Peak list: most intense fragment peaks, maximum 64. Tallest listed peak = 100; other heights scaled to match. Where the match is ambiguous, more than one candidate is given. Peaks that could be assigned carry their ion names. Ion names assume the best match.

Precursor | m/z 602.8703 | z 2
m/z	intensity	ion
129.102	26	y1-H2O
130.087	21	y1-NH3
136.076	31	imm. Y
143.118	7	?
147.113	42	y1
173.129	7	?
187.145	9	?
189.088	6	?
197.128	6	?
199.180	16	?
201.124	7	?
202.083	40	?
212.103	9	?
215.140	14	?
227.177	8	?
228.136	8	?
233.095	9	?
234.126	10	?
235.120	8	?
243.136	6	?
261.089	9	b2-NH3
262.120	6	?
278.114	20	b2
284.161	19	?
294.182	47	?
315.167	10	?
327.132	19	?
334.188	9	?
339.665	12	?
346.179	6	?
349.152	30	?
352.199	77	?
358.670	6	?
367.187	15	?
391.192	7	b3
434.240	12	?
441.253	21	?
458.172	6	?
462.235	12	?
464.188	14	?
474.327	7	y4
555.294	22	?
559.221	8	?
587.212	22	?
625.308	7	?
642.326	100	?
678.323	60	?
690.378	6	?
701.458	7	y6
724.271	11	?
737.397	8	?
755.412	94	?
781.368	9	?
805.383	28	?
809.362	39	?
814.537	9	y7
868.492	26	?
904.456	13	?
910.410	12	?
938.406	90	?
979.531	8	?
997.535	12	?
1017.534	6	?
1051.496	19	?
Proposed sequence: YNILNITLLK, 90%
PTMs: none; Elemental formula: C57H97N13O15; Precursor error: +2.8 ppm; Explained intensity: 14%; Bond coverage: 5 of 9; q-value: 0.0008; Measured neutral mass: 1203.726 Da
Likely interfering peptide: TLHPNDMEILSNFFK, charge 3, m/z 602.64; its peaks: b2 215.14, y2 294.18, b3 352.20, y4 555.29, y5 642.33, b6 678.32, y6 755.41, b7 809.36, y7 868.49, b8 938.41, y8 997.54

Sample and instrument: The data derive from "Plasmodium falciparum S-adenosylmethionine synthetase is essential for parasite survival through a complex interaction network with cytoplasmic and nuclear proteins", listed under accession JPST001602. The sample: organism: Plasmodium falciparum; strain: NF54; extract: streptavidin pull-down of biotinylated proteins; method: nanoLC-MS/MS Orbitrap Exploris 480 DDA positive mode. Digestion protease: trypsin. The data were collected using HCD fragmentation.